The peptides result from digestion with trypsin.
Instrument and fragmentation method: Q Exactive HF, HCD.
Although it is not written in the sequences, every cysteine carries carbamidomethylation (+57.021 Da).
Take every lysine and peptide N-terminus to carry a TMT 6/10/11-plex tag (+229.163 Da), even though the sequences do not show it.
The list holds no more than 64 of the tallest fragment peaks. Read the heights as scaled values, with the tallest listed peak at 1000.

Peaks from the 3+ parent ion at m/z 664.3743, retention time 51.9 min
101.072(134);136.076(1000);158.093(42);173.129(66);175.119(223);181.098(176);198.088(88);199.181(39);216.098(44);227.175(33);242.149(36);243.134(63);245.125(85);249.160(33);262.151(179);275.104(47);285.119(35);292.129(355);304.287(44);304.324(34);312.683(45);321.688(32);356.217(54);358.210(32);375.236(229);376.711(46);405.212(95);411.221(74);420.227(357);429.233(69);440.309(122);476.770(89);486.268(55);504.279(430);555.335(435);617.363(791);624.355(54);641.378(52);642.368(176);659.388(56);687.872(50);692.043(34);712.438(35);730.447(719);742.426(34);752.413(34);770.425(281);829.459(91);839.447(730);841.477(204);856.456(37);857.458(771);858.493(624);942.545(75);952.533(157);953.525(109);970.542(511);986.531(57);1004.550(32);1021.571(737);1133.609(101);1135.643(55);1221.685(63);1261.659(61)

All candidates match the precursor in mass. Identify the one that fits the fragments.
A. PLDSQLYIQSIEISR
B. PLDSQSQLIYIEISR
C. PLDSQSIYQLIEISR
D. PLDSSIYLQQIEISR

The answer is C, PLDSQSIYQLIEISR.

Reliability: 99%
Peaks accounted for: y1 = 175.119 | y2 = 262.151 | y3 = 375.236 | y4 = 504.279 | y5 = 617.363 | y6 = 730.447 | y8 = 1021.571 | y10 = 1221.685 | b2 = 440.309 | b3 = 555.335 | b4 = 642.368 | b5 = 770.425 | b6 = 857.458 | b7 = 970.542 | b8 = 1133.609 | b9 = 1261.659 | y1-NH3 = 158.093 | y2-NH3 = 245.125 | y3-NH3 = 358.210 | y4-H2O = 486.268 | y6-H2O = 712.438 | y7-NH3 = 841.477 | y8-NH3 = 1004.550 | b4-H2O = 624.355 | b5-H2O = 752.413 | b6-H2O = 839.447 | b7-H2O = 952.533 | b7-NH3 = 953.525 | a5 = 742.426 | a6 = 829.459 | a7 = 942.545 | internal SQ-H2O = 198.088 | internal LI-CO = 199.181 | internal SQ = 216.098 | internal LI = 227.175 | internal QL = 242.149 | internal IE = 243.134 | internal YQ = 292.129 | internal LIE = 356.217 | internal IYQ = 405.212 | imm(Q) = 101.072 | imm(Y) = 136.076